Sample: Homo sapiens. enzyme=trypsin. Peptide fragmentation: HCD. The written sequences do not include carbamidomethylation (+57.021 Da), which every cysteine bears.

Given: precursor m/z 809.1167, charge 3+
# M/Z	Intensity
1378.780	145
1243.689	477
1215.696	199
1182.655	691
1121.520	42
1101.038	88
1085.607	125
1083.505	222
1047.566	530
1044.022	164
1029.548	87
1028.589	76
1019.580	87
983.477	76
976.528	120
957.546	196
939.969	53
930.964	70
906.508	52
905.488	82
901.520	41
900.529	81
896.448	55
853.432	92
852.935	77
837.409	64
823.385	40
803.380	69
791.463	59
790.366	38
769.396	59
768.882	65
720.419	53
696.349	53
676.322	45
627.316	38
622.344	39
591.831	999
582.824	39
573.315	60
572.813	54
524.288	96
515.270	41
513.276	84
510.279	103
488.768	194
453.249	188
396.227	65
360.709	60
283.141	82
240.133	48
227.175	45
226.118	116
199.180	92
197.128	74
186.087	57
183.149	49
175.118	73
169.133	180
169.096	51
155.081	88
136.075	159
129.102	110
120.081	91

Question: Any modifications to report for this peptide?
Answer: No, there is none to report.

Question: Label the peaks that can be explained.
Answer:
ion	m/z
y1	175.12
y9	900.53
y10	957.55
y11	1028.59
y12	1085.61
y13	1182.66
y13 2+	591.83
y15	1378.78
b5	510.28
b7	720.42
b7 2+	360.71
b8	791.46
b8 2+	396.23
b10	905.49
b10 2+	453.25
b11	976.53
b11 2+	488.77
b12	1047.57
b12 2+	524.29
b13 2+	572.81
b14	1243.69
b14 2+	622.34
y13-H2O 2+	582.82
b12-H2O	1029.55
a14	1215.70
PG internal	155.08
AP internal	169.10
PV-CO internal	169.13
AN internal	186.09
PV internal	197.13
LL-CO internal	199.18
PQ internal	226.12
LL internal	227.18
AAP internal	240.13
PGAG internal	283.14
b13 2+ M+1	573.32

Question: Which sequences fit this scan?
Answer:
  RGAPQPIAGGAAPVPGAGGGANSLLLR [0.99]

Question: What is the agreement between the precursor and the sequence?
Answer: The mass error is -2.8 ppm, as the calculated m/z is 809.1189.

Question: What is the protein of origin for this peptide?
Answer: PH domain leucine-rich repeat-containing protein phosphatase 1 (PHLPP1, O60346), residues 96 to 122.

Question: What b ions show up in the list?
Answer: b5, b7, b8, b10, b11, b12, b13 and b14.